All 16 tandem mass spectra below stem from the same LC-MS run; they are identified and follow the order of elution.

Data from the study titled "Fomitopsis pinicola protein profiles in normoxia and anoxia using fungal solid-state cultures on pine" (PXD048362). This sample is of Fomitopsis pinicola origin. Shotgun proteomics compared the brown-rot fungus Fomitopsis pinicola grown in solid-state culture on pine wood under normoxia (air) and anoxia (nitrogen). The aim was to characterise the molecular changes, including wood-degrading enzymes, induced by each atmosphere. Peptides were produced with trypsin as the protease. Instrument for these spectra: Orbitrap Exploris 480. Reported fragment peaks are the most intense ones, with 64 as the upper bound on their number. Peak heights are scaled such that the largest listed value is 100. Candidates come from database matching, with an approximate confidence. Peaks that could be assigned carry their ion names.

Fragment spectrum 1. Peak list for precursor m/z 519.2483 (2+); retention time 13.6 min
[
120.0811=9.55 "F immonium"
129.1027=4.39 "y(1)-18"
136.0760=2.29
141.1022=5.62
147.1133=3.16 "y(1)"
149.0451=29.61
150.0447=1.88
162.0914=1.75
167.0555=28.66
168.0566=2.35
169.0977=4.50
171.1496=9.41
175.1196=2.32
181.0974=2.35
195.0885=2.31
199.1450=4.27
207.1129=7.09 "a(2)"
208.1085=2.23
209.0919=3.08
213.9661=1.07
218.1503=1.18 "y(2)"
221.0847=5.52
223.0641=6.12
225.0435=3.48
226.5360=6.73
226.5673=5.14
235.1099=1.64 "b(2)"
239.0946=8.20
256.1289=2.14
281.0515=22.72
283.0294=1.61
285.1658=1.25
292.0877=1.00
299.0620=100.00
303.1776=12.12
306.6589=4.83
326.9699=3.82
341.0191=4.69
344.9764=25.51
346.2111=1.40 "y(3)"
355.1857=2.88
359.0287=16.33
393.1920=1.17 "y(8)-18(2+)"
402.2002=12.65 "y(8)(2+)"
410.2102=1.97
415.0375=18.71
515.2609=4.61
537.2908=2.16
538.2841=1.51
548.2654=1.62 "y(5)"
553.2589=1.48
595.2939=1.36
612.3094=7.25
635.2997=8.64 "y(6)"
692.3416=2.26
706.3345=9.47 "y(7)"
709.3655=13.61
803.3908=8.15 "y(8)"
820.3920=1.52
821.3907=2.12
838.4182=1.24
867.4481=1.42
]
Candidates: {"FSPASSDQAK": "90%"}
Molecular formula: C44H68N12O17
Mass error: -0.5 ppm

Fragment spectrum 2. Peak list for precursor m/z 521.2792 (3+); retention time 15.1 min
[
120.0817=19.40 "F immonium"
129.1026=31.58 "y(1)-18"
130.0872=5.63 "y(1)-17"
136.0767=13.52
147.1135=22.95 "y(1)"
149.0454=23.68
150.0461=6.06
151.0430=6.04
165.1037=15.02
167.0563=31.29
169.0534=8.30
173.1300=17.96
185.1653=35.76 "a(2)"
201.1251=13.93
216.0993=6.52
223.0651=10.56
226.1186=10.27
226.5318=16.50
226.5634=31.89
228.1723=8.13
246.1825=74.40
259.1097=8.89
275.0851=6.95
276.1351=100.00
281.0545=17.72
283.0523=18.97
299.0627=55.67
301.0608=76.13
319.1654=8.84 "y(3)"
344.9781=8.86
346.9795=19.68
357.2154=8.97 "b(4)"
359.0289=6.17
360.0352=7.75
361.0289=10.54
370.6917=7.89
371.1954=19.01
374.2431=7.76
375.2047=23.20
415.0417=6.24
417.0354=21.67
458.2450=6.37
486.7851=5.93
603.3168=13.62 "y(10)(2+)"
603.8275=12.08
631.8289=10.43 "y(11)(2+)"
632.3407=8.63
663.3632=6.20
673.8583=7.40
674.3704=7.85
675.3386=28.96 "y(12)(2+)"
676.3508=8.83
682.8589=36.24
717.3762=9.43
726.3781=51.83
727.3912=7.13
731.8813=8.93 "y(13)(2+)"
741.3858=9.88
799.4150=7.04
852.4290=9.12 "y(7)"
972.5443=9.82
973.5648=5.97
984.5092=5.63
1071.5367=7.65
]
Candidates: {"VISGPQKEEFKGDK": "90%"}
Molecular formula: C69H112N18O23
Mass error: +0.6 ppm

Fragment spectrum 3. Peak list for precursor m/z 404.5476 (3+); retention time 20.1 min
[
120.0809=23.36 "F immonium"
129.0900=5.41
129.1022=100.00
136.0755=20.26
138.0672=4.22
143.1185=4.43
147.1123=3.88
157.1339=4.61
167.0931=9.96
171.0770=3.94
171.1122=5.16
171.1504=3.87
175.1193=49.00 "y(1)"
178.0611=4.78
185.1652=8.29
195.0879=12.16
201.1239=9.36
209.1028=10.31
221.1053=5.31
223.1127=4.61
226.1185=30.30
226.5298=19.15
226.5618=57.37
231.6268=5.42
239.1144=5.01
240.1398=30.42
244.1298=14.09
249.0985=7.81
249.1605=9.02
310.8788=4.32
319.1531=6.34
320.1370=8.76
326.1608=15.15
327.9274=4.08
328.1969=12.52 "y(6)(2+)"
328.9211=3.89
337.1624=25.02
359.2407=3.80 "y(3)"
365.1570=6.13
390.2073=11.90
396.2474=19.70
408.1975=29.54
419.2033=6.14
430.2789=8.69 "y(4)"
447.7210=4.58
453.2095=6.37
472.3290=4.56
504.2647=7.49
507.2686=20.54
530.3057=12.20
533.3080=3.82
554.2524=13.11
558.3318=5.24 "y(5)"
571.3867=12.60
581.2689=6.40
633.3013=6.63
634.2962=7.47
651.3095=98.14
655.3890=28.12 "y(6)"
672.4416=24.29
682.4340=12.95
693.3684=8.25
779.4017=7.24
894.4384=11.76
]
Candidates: {"QSFGHPQALAR": "90%"}
Molecular formula: C53H82N18O15
Mass error: +0.2 ppm

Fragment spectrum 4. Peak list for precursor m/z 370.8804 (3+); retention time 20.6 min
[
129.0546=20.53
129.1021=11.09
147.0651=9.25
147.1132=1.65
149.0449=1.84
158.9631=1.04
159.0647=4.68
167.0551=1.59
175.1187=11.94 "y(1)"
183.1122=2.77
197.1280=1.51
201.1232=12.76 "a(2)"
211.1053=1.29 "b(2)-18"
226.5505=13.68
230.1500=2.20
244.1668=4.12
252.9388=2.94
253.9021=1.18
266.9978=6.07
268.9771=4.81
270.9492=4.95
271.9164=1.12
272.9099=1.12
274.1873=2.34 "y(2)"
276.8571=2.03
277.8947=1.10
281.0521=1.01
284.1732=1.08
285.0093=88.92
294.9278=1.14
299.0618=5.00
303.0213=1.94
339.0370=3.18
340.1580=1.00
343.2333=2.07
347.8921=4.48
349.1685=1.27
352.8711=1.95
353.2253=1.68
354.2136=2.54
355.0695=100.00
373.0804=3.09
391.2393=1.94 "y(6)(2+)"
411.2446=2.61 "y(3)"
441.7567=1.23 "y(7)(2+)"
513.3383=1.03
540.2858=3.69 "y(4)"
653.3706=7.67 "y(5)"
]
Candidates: {"DLTKIEHVR": "90%"}
Molecular formula: C48H83N15O15
Mass error: +0.1 ppm

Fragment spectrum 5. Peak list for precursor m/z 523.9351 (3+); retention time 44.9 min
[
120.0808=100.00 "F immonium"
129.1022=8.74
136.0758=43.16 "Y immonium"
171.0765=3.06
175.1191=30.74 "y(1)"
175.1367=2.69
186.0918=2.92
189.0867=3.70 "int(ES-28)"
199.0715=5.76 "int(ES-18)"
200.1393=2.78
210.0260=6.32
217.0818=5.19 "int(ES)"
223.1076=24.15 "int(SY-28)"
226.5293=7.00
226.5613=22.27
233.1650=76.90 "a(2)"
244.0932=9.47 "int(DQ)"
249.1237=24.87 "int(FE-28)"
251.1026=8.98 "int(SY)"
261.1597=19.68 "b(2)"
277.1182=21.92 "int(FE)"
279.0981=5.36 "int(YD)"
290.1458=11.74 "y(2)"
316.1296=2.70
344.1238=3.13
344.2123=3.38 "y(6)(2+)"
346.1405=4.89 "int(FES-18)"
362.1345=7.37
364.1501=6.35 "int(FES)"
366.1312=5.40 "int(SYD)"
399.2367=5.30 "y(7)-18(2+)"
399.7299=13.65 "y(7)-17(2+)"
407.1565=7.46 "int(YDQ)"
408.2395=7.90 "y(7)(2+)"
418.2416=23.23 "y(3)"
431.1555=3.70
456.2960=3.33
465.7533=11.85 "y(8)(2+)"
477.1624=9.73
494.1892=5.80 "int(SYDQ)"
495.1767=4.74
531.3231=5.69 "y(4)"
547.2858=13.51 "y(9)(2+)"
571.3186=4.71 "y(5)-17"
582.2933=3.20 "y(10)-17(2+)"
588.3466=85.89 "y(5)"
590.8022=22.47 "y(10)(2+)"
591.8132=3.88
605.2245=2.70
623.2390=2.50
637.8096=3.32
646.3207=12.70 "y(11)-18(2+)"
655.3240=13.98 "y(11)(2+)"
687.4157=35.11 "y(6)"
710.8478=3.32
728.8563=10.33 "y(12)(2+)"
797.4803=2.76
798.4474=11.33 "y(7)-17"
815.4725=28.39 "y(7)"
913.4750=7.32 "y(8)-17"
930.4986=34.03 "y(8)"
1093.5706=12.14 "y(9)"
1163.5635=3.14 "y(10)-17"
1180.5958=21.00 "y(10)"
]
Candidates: {"IFESYDQVGIKDR": "99%"}
Molecular formula: C70H108N18O23
Mass error: -0.0 ppm

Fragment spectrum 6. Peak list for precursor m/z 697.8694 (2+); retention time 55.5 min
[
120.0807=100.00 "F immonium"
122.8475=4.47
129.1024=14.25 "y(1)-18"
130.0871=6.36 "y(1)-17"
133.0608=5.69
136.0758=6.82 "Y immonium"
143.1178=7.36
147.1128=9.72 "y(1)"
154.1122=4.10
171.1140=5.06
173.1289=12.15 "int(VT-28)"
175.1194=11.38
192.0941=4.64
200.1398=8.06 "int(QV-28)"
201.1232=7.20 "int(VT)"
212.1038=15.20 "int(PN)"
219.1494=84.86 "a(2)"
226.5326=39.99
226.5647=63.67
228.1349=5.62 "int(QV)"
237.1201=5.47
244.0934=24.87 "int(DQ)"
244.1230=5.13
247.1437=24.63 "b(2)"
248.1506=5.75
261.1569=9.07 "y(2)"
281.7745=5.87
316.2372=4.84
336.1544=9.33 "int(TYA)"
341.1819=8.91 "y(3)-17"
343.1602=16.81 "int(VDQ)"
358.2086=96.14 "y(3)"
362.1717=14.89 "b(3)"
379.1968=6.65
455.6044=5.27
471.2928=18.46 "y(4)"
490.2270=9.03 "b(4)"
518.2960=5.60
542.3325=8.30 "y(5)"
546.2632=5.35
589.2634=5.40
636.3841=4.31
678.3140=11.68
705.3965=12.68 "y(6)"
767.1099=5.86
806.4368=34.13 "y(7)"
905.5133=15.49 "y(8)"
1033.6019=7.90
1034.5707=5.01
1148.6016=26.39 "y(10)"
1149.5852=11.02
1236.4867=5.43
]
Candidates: {"FVDQVTYALPNK": "99%"}
Molecular formula: C65H99N15O19
Mass error: +0.1 ppm

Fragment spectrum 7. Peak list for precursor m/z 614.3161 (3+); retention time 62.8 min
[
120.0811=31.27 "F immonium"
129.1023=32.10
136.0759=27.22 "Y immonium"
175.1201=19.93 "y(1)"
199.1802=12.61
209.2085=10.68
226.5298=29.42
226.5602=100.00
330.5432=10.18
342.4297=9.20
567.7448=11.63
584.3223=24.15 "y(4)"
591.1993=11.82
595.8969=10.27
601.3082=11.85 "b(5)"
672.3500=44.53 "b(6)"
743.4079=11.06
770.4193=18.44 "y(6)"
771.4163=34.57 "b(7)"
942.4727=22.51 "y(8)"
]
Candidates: {"ERPAFAVQGDSVFYVR": "90%"}
Molecular formula: C84H125N23O24
Mass error: -0.2 ppm

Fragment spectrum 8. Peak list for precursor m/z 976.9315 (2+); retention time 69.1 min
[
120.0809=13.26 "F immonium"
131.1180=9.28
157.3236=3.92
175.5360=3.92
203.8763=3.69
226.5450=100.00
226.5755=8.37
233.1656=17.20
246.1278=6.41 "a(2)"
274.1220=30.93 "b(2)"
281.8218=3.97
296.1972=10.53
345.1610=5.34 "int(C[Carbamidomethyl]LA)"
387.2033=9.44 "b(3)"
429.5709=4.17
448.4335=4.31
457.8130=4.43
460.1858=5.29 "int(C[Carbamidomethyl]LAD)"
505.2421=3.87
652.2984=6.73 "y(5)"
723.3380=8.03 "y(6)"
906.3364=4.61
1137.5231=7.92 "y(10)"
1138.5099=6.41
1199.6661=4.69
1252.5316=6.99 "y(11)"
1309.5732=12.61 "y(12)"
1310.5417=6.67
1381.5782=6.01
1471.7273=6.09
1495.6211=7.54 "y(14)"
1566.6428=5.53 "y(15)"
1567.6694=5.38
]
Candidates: {"LC[Carbamidomethyl]LADAGDGIEDANFDEK": "90%"}
Molecular formula: C81H125N21O33S
Mass error: +0.8 ppm

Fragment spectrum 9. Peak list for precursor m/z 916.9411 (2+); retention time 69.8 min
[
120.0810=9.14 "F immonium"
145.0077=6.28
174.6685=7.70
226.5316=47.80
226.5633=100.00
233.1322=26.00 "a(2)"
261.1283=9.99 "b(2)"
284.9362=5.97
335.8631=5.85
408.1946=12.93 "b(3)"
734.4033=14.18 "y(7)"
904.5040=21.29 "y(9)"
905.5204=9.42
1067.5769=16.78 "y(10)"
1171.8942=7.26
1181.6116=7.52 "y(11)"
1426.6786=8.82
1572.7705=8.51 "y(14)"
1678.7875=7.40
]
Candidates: {"M[Oxidation]LFDENYGLASTQSLK": "90%"}
Molecular formula: C80H125N19O28S
Mass error: +0.8 ppm

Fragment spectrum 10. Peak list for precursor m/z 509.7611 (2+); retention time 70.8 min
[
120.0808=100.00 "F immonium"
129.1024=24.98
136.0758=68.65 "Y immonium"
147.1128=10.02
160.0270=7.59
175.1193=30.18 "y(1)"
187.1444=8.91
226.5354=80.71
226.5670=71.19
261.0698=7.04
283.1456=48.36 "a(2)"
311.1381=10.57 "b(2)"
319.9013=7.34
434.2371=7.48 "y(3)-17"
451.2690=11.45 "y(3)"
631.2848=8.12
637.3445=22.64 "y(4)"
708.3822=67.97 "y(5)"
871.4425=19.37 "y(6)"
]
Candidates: {"FYAWYLR": "99%"}
Molecular formula: C53H67N11O10
Mass error: +0.4 ppm

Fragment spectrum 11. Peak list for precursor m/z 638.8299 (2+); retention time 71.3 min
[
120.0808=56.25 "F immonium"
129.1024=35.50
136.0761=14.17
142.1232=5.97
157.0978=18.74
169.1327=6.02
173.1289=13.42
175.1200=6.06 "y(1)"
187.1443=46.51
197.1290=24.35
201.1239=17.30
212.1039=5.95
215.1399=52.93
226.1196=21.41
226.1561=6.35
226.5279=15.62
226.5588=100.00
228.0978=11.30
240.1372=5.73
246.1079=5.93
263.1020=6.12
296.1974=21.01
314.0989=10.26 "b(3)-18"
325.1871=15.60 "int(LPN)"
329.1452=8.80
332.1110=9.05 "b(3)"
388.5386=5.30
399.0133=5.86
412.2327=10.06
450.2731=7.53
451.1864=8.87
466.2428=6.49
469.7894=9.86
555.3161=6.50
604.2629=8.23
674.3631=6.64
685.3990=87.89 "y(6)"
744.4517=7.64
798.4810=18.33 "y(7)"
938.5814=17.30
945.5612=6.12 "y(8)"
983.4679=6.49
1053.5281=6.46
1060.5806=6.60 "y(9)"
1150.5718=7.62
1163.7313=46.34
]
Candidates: {"ESDFLPNLVSR": "99%"}
Molecular formula: C56H89N15O19
Mass error: -0.5 ppm

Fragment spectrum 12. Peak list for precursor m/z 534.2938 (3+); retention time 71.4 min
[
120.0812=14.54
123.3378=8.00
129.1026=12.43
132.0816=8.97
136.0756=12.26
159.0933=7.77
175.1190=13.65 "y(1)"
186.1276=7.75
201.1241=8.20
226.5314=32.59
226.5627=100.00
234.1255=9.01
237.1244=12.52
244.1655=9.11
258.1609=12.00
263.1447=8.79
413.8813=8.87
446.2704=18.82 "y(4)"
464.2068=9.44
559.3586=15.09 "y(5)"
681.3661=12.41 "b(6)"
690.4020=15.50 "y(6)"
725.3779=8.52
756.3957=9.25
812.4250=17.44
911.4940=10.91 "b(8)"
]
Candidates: {"QRPVEAMVMLASLR": "90%"}
Molecular formula: C68H121N21O19S2
Mass error: +0.4 ppm

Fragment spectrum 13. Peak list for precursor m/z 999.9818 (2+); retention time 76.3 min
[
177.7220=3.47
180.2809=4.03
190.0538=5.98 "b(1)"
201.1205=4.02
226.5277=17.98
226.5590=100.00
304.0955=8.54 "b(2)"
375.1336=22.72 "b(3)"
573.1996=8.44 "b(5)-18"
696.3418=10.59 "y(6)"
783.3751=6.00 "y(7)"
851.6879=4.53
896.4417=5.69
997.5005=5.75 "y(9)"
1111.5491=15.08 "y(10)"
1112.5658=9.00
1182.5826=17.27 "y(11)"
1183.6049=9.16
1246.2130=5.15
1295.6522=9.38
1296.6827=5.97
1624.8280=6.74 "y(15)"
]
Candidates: {"[Acetyl]-M[Oxidation]NASELLANTLSPDAHTR": "99%"}
Molecular formula: C82H135N25O31S
Mass error: +0.7 ppm

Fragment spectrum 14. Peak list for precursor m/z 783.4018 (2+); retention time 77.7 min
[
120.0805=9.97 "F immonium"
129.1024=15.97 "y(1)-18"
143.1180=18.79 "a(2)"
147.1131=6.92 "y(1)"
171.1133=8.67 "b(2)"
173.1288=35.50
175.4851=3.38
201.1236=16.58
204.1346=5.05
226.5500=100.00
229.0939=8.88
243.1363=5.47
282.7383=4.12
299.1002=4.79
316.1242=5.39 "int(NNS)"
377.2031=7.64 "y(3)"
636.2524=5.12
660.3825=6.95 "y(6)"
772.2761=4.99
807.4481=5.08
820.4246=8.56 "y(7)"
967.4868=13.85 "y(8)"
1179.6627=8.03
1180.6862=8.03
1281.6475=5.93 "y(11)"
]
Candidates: {"AVNNSLFC[Carbamidomethyl]GLLTEK": "99%"}
Molecular formula: C68H112N18O22S
Mass error: -1.8 ppm

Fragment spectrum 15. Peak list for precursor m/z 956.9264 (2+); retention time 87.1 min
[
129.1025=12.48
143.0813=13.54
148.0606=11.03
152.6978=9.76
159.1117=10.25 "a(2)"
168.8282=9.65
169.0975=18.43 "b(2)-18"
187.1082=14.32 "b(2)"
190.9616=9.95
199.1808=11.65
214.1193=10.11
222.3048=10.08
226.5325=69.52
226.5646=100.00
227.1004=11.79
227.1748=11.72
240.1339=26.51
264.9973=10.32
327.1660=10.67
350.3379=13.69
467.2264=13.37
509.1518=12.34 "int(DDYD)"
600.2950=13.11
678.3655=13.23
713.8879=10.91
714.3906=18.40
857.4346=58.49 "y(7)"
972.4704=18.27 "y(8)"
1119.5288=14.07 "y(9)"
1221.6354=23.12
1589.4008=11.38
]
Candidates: {"SVDDYDVFDPIEDEVR": "90%"}
Molecular formula: C83H121N19O33
Mass error: +0.4 ppm

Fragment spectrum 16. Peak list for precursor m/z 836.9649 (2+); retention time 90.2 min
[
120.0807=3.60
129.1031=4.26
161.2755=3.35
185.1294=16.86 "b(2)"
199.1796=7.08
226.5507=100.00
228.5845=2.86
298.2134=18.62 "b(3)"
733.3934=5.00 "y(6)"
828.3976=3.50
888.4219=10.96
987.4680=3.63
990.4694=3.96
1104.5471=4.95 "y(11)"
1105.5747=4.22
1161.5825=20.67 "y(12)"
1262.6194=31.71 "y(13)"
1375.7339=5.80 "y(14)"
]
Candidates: {"IALITGGGSGIGWMIAR": "90%"}
Molecular formula: C75H125N21O20S
Mass error: +1.3 ppm